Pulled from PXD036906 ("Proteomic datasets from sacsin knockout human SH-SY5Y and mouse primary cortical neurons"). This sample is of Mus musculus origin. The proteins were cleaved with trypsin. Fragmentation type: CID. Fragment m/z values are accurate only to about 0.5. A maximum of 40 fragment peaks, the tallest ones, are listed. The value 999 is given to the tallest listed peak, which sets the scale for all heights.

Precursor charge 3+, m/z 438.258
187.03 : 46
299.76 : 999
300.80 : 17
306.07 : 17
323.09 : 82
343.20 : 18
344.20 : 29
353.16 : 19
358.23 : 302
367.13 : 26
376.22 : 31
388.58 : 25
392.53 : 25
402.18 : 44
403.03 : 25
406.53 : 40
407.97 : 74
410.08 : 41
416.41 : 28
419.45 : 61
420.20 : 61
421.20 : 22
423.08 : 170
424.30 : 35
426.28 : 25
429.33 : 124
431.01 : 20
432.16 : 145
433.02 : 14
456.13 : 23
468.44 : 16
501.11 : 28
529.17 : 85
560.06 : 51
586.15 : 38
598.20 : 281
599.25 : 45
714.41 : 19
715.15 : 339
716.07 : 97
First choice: [TMT6plex]-LWGEPVNLR
Confidence: confident, 99%
Molecular formula: C58[13C]4H98N15[15N]O15
Bond coverage: 5 of 8
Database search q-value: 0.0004
Measured neutral mass: 1311.752 Da
Identified fragments:
299.76,y_5^2
715.15,b_4
358.23,b_4^2
598.20,y_5
432.16,p-H2O^3
716.07,b_4 M+1
529.17,b_2
599.25,y_5 M+1
402.18,y_3
406.53,b_5^2
586.15,b_3
501.11,y_4
392.53,y_7^2
456.13,b_6^2